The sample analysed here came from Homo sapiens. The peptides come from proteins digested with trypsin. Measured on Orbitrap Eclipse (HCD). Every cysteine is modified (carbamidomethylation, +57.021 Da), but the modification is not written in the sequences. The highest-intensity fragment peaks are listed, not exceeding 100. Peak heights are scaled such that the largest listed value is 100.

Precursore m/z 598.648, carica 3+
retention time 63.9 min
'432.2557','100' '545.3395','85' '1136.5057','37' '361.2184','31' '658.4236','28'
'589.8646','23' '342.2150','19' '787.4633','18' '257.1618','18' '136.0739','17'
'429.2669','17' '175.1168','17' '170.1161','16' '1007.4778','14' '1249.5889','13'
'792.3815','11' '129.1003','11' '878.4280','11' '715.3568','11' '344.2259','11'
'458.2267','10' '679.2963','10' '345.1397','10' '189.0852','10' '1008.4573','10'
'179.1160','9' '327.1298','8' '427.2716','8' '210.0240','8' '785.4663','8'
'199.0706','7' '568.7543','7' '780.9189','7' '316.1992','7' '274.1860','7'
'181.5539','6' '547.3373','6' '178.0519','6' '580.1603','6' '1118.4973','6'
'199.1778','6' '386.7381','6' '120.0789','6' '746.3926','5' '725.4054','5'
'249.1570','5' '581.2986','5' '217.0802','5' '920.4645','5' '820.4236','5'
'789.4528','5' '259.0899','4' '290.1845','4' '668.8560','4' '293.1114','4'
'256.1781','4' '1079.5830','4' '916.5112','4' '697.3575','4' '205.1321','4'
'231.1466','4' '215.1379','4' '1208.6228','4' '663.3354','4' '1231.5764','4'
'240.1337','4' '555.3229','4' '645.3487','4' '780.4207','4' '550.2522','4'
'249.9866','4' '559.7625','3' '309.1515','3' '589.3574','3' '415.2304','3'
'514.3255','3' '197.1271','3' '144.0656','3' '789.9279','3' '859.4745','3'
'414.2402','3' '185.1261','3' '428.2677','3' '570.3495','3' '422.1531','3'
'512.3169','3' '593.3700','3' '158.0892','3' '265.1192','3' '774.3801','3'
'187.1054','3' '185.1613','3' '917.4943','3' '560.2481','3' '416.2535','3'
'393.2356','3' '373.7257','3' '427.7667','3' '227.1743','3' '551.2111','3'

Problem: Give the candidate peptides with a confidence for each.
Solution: DTQLKEYEELLASVR (confidence 0.99)

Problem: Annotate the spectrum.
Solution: 432.2557 -> y4+; 545.3395 -> y5+; 1136.5057 -> b9+; 361.2184 -> y3+; 658.4236 -> y6+; 787.4633 -> y7+; 257.1618 -> y2-NH3+; 136.0739 -> imm Y; 175.1168 -> y1+; 1007.4778 -> b8+; 1249.5889 -> b10+; 878.4280 -> b7+; 715.3568 -> b6+; 458.2267 -> b4+; 345.1397 -> b3+; 189.0852 -> a2+; 327.1298 -> b3-H2O+; 199.0706 -> b2-H2O+; 568.7543 -> b9++; 780.9189 -> y13-NH3++; 274.1860 -> y2+; 1118.4973 -> b9-H2O+; 725.4054 -> y12++; 217.0802 -> b2+; 259.0899 -> EE internal; 668.8560 -> y11++; 293.1114 -> EY internal; 256.1781 -> y2-H2O+; 1079.5830 -> y9+; 916.5112 -> y8+; 697.3575 -> b6-H2O+; 1208.6228 -> y10+; 1231.5764 -> b10-H2O+; 780.4207 -> y13-H2O++; 550.2522 -> KEYE internal; 559.7625 -> b9-H2O++; 415.2304 -> y4-NH3+; 414.2402 -> y4-H2O+; 185.1261 -> LA internal; 422.1531 -> EYE internal; 265.1192 -> EY-CO internal; 187.1054 -> SV internal; 560.2481 -> b9-NH3++; 227.1743 -> LL internal